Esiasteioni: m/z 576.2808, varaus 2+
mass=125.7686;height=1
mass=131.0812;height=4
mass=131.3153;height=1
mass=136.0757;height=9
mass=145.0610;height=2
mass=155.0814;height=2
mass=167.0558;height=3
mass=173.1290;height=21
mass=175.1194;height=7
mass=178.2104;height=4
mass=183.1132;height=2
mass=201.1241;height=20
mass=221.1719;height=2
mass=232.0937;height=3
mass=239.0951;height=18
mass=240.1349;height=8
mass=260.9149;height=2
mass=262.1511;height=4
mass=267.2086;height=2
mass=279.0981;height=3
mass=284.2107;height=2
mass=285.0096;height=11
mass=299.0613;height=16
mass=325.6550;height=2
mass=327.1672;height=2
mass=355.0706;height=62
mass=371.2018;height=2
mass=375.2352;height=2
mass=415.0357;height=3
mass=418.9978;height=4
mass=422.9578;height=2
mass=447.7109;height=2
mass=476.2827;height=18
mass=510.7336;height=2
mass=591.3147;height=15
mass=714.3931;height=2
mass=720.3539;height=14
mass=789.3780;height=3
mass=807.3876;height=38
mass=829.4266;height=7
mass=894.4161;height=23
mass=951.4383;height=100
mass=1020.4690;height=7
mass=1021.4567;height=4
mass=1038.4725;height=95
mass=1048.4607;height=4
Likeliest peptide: LSGSSEDTLSR
Est. probability: 0.99
Not ruled out: -
Error: +0.4 ppm | Matched intensity: 69% | Cleavages seen: 10 of 10 | Protein: uridine/cytidine kinase (LOC113494590, A0A7E5VKS4) | Order not fixed by the main ion series: none
Peak identities: 175.1194 y1; 262.1511 y2; 375.2352 y3; 476.2827 y4; 591.3147 y5; 720.3539 y6; 807.3876 y7; 894.4161 y8; 447.7109 y8++; 951.4383 y9; 1038.4725 y10; 201.1241 b2; 789.3780 y7-H2O; 1020.4690 y10-H2O; 510.7336 y10-H2O++; 183.1132 b2-H2O; 240.1349 b3-H2O; 327.1672 b4-H2O; 173.1290 a2; 145.0610 internal SG; 232.0937 internal SGS

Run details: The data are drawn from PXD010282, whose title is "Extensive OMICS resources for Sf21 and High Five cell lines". Organisms in this study: Spodoptera frugiperda and Trichoplusia ni. Conditions of this sample: strain: High Five; material: cells; extract: tryptic peptides, high pH reversed-phase prefractionated; method: MaxQuant Andromeda peak list, HCD FTMS. The digesting enzyme was trypsin. Where isotope peaks gave a fragment's charge, it was converted to its singly charged m/z.